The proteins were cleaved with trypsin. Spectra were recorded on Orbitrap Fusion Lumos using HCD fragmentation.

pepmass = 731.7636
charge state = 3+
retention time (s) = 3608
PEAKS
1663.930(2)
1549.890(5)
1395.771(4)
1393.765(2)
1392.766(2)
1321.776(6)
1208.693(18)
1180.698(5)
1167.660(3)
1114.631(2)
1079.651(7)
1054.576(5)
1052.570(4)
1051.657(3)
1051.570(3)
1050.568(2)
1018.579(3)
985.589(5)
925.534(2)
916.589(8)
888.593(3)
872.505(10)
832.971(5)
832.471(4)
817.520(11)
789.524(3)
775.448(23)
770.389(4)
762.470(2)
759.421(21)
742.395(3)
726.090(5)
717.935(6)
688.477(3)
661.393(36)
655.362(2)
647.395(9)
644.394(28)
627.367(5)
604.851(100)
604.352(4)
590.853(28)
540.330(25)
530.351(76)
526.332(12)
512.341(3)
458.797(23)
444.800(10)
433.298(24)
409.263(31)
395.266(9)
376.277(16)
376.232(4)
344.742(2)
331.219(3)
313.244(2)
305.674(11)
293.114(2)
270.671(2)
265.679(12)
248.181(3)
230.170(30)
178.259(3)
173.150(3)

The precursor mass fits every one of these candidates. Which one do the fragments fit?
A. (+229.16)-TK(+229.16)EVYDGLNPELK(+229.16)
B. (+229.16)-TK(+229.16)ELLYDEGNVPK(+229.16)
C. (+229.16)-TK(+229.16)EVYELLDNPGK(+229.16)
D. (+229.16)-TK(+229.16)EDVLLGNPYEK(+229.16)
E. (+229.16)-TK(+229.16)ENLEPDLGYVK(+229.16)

Answer: C, (+229.16)-TK(+229.16)EVYELLDNPGK(+229.16).

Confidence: very high
Peak identities:
ion	m/z
intact tag	230.170
y3++	265.679
internal-YE	293.114
b1	331.219
b2++	344.742
y1	376.277
b3++	409.263
y2	433.298
b4++	458.797
y3-H2O	512.341
y3	530.351
b5++	540.330
b6++	604.851
y4-NH3	627.367
y4	644.394
b7++	661.393
b2	688.477
b8++	717.935
precursor-NH3+++	726.090
y5-NH3	742.395
y5	759.421
b9++	775.448
a3	789.524
b3	817.520
b10++	832.471
b10++ isotope	832.971
y6	872.505
a4	888.593
b4	916.589
y7	985.589
a5	1051.657
b5	1079.651
y8	1114.631
a6	1180.698
b6	1208.693
b7	1321.776
b9	1549.890
b10	1663.930